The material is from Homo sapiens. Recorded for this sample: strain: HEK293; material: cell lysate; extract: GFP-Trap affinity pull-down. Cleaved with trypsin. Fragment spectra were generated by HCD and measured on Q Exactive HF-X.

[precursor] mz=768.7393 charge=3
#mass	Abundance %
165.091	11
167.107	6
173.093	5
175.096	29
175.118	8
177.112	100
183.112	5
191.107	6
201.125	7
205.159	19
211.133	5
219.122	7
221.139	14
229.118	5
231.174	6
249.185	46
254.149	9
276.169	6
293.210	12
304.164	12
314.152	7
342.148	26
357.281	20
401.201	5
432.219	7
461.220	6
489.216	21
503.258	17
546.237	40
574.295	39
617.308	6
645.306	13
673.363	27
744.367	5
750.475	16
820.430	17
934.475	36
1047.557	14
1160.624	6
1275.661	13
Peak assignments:
- 175.118: y1 +R
- 304.164: y2 +E
- 432.219: y3 +Q
- 503.258: y4 +A
- 574.295: y5 +A
- 673.363: y6 +V
- 820.430: y7 +F
- 934.475: y8 +N
- 1047.557: y9 +L
- 1275.661: y11 +DL
- 342.148: b3 +(pyro)-QMV
- 489.216: b4 +F
- 546.237: b5 +G
- 645.306: b6 +V
- 744.367: b7 +V
- 314.152: a3
- 461.220: a4
- 617.308: a6
- 173.093: int. TA
- 183.112: int. VT-H2O
- 201.125: int. VT
- 229.118: int. ID
- 401.201: int. TAID
First choice: (pyro)-QMVFGVVTAIDLLNFVAAQER [0.99]
Mods: cyclisation to pyroglutamate on the N-terminus
Chemical formula: C105H166N26O30S
Precursor mass error: -1.0 ppm
Explained intensity: 52%
Order not shown by the fragments: Q1-V3, T8-I10, D11-L12